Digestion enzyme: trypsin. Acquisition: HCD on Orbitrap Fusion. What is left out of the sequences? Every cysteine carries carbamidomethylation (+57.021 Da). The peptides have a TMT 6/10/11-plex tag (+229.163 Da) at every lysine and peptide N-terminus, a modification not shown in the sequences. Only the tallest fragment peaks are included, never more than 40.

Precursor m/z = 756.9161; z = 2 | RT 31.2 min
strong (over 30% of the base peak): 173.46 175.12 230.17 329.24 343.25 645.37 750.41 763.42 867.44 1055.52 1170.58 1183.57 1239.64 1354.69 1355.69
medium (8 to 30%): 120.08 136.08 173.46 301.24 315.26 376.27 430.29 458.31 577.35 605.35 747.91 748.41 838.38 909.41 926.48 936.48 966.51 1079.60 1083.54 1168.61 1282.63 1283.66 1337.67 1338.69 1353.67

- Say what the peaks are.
    120.08 immonium F
  136.08 immonium Y
  175.12 y(1)
  230.17 tag ion
  315.26 a(1)
  343.25 b(1)
  430.29 b(2)
  458.31 y(4)
  577.35 b(3)
  747.91 precursor-H2O²⁺
  748.41 precursor-NH3²⁺
  750.41 y(6)
  763.42 b(5)
  926.48 b(6)
  936.48 y(8)
  1055.52 b(7)
  1083.54 y(9)
  1168.61 b(8)
  1170.58 y(10)
  1239.64 b(9)

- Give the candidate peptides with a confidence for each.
  LSFADYELAVR, probability 99%

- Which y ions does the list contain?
  y1, y4, y6, y8, y9 and y10.

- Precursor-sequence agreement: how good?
  The error is -0.7 ppm, given a calculated m/z of 756.9166.

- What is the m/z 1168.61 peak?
  The signal at m/z 1168.61 corresponds to b(8), namely the first 8 residues (LSFADYEL), charge 1+.

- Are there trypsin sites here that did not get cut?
  No site was missed.